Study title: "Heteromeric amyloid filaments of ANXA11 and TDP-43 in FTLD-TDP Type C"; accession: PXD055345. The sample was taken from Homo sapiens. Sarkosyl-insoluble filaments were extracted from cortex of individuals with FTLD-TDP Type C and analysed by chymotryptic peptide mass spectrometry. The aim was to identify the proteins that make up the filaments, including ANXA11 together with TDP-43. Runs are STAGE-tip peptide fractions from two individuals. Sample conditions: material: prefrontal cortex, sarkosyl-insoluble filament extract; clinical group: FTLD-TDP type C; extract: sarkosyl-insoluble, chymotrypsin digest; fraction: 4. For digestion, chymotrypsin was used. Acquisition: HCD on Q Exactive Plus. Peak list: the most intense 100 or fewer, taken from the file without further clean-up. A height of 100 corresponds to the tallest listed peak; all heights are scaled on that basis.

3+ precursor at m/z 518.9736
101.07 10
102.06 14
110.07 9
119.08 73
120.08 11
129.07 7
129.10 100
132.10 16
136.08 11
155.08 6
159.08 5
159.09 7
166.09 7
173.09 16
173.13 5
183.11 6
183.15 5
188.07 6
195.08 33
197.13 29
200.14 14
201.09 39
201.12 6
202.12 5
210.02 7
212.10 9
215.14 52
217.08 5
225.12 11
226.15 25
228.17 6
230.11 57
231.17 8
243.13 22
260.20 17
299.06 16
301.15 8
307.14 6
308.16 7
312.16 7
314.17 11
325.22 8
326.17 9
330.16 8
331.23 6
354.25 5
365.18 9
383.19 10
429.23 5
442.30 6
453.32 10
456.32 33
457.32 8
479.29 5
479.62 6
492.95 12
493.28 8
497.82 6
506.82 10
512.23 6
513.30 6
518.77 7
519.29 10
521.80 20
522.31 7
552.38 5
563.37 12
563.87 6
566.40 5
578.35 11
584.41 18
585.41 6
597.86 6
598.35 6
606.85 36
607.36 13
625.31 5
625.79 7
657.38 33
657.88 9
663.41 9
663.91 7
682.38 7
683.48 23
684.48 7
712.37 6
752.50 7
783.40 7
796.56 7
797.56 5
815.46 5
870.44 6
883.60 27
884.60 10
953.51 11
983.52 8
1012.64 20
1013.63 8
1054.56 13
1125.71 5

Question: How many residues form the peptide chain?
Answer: Length: 14 residues.

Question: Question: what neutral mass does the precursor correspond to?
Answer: 1553.899 Da; that is (m/z − 1.00728) times 3.

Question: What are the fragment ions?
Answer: 132.10 y1 +L, 231.17 y2 +V, 456.32 y4 +PK, 584.41 y5 +K, 683.48 y6 +V, 796.56 y7 +I, 883.60 y8 +S, 442.30 y8^2, 1012.64 y9 +E, 506.82 y9^2, 563.37 y10^2 +I, 663.41 y12^2 +AE, 230.11 b2 +TQ, 301.15 b3 +A, 497.82 y9-H2O^2, 212.10 b2-H2O, 202.12 a2, 513.30 precursor-NH3^3, 312.16 int. IES-H2O, 314.17 int. AEI, 325.22 int. VKP, 330.16 int. IES, 354.25 int. KPK, 429.23 int. ESIV, 453.32 int. VKPK, 101.07 immonium Q, 102.06 immonium E, 457.32 y4 M+1, 563.87 y10^2 M+1, 585.41 y5 M+1, 663.91 y12^2 M+1, 684.48 y6 M+1, 884.60 y8 M+1, 1013.63 y9 M+1

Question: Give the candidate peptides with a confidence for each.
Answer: TQAEIESIVKPKVL - 99%

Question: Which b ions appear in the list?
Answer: b2 and b3.

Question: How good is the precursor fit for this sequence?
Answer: The calculated m/z comes out at 518.9749, for an error of -2.5 ppm.

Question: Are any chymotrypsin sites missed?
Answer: No.

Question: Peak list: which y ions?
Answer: y1, y2, y4, y5, y6, y7, y8, y9, y10 and y12.